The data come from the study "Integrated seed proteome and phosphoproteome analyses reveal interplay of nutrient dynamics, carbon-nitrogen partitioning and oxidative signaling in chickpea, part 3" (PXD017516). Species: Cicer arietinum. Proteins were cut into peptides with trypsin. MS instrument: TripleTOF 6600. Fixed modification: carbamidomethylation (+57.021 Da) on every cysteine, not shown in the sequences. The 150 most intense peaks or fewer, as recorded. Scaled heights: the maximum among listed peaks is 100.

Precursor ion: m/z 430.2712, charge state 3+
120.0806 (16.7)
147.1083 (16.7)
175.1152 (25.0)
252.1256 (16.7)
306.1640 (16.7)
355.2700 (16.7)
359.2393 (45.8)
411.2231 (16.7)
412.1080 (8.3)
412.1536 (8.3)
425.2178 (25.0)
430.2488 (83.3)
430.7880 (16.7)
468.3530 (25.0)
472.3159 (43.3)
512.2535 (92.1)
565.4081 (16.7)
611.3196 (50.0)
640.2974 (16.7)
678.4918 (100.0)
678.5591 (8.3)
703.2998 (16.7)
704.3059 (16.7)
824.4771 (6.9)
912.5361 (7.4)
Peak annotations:
ion	m/z
y5 2+	306.1640
b3	355.2700
y7 2+	411.2231
y3	425.2178
b4	468.3530
y4	512.2535
b5	565.4081
y5	611.3196
b6	678.4918
Suggested sequence: KLLLPLVSSYR [0.99]
Mods: none
Molecular formula: C61H105N15O15
Theoretical neutral mass: 1287.7915 Da
Precursor error: +0.2 ppm
Matched intensity: 50%
Bond coverage: 6 of 10
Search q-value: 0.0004
Protein match: Annexin (LOC101505987, A0A1S2Z701)
Protein positions: 147-157
Residues the ladder does not order: K1-L3, S9-R11